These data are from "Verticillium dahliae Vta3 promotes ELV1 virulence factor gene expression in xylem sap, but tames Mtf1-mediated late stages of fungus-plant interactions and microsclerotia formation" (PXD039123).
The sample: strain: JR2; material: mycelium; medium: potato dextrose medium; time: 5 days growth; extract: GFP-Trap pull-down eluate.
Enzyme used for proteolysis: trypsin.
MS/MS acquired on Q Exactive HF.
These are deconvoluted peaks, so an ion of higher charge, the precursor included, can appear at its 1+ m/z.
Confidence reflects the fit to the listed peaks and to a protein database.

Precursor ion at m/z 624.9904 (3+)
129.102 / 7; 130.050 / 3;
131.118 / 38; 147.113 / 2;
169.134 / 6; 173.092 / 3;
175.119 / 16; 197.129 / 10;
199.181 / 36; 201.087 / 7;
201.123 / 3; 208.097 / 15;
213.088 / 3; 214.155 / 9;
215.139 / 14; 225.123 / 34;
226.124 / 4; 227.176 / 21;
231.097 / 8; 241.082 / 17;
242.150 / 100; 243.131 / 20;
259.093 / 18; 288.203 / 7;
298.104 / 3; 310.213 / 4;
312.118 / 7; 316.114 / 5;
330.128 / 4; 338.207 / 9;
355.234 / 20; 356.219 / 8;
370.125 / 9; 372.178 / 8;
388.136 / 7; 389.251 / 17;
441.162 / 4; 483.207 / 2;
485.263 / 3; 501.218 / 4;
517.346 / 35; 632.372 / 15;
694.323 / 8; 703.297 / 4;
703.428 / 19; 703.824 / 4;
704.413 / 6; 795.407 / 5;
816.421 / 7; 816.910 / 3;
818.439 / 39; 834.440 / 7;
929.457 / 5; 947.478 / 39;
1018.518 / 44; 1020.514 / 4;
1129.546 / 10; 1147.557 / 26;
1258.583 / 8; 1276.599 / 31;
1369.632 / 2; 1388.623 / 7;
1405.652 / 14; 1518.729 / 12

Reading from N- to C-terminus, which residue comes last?
R (arginine).

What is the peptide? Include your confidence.
1. LQLLEEEAEDADKTLR	99%

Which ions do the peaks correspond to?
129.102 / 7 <none>; 130.050 / 3 <none>;
131.118 / 38 <none>; 147.113 / 2 <none>;
169.134 / 6 <none>; 173.092 / 3 <EA-CO internal>;
175.119 / 16 <y1>; 197.129 / 10 <TL-H2O internal>;
199.181 / 36 <LL-CO internal>; 201.087 / 7 <EA internal>;
201.123 / 3 <none>; 208.097 / 15 <none>;
213.088 / 3 <none>; 214.155 / 9 <a2>;
215.139 / 14 <TL internal>; 225.123 / 34 <b2-NH3>;
226.124 / 4 <b2-NH3 M+1>; 227.176 / 21 <LL internal>;
231.097 / 8 <EE-CO internal>; 241.082 / 17 <EE-H2O internal>;
242.150 / 100 <b2>; 243.131 / 20 <none>;
259.093 / 18 <EE internal>; 288.203 / 7 <y2>;
298.104 / 3 <AED-H2O internal>; 310.213 / 4 <none>;
312.118 / 7 <EEA-H2O internal>; 316.114 / 5 <AED internal>;
330.128 / 4 <EEA internal>; 338.207 / 9 <b3-NH3>;
355.234 / 20 <b3>; 356.219 / 8 <LLE internal>;
370.125 / 9 <EEE-H2O internal>; 372.178 / 8 <LEE internal>;
388.136 / 7 <EEE internal>; 389.251 / 17 <y3>;
441.162 / 4 <none>; 483.207 / 2 <none>;
485.263 / 3 <LLEE internal>; 501.218 / 4 <LEEE internal>;
517.346 / 35 <y4>; 632.372 / 15 <y5>;
694.323 / 8 <y12-H2O++>; 703.297 / 4 <none>;
703.428 / 19 <none>; 703.824 / 4 <none>;
704.413 / 6 <none>; 795.407 / 5 <none>;
816.421 / 7 <none>; 816.910 / 3 <none>;
818.439 / 39 <y7>; 834.440 / 7 <none>;
929.457 / 5 <none>; 947.478 / 39 <y8>;
1018.518 / 44 <y9>; 1020.514 / 4 <none>;
1129.546 / 10 <y10-H2O>; 1147.557 / 26 <y10>;
1258.583 / 8 <y11-H2O>; 1276.599 / 31 <y11>;
1369.632 / 2 <none>; 1388.623 / 7 <y12-NH3>;
1405.652 / 14 <y12>; 1518.729 / 12 <y13>

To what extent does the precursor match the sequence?
Theoretical m/z 624.9898; mass error +0.9 ppm.

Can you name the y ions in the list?
y1, y2, y3, y4, y5, y7, y8, y9, y10, y11, y12 and y13.

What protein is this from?
Tropomyosin (BJF96_g1428, A0A2J8D5W4), residues 88 to 103.

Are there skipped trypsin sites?
Uncut after K13; total 1.